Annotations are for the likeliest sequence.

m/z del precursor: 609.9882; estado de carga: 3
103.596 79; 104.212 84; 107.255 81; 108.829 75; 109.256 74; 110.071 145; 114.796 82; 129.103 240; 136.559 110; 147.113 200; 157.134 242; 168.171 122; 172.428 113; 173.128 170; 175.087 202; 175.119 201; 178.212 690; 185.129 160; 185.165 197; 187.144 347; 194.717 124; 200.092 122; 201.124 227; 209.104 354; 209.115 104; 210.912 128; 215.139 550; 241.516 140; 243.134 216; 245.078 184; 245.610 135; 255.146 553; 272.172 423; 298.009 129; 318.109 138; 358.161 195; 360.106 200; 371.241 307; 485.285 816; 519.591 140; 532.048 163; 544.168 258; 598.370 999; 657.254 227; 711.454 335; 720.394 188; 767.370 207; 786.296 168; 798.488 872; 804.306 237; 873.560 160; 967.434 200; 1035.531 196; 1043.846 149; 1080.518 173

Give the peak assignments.
175.119 = y1 | 272.172 = y2 | 371.241 = y3 | 485.285 = y4 | 598.370 = y5 | 711.454 = y6 | 798.488 = y7 | 243.134 = b2 | 804.306 = b6 | 255.146 = y2-NH3 | 657.254 = b5-H2O | 786.296 = b6-H2O | 215.139 = a2 | 173.128 = internal LS-CO | 201.124 = internal LS | 245.078 = internal DE | 318.109 = internal W[Oxidation]D | 358.161 = internal DEL | 360.106 = internal DDE

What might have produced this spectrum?
LEW[Oxidation]DDELLSILNVPR
P(correct): 99%

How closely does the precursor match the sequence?
Calculation gives m/z 609.9878, hence an error of +0.7 ppm.

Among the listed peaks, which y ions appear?
y1, y2, y3, y4, y5, y6 and y7.